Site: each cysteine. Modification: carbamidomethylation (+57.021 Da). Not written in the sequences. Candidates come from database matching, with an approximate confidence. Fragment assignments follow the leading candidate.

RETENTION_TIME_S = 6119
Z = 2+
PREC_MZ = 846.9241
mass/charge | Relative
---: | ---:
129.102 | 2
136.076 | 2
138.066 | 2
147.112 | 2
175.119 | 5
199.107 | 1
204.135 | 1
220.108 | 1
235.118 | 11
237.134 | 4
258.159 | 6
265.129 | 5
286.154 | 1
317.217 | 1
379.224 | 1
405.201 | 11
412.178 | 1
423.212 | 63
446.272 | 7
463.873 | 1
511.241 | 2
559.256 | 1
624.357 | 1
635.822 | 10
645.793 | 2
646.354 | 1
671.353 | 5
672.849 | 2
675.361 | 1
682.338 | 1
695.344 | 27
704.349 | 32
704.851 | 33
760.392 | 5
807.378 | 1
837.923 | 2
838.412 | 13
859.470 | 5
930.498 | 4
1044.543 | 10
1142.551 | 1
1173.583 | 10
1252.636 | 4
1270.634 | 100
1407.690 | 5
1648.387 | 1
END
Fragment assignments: 175.12 -> y_1, 235.12 -> HP internal, 237.13 -> VH internal, 258.16 -> a_2, 286.15 -> b_2, 405.20 -> b_3-H2O, 423.21 -> b_3, 446.27 -> y_4, 635.82 -> y_12(2+), 646.35 -> y_6, 695.34 -> y_13-H2O(2+), 704.35 -> y_13(2+), 704.85 -> y_13(2+) iso1, 760.39 -> y_7, 837.92 -> parent-H2O(2+), 838.41 -> parent-NH3(2+), 859.47 -> y_8, 930.50 -> y_9, 1044.54 -> y_10, 1173.58 -> y_11, 1252.64 -> y_12-H2O, 1270.63 -> y_12, 1407.69 -> y_13
Peptide call: WVHPENAVNAEASLR
Confidence: almost certain, 99%
Calculated monoisotopic mass: 1691.8380 Da; Error: -2.6 ppm; Protein: Probable JmjC domain-containing histone demethylation protein 2C (JMJD1C, Q15652); Residues: 883-897; Taxon: Homo sapiens

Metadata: The sample material stems from Homo sapiens. Digested with trypsin. Spectra were acquired by HCD fragmentation.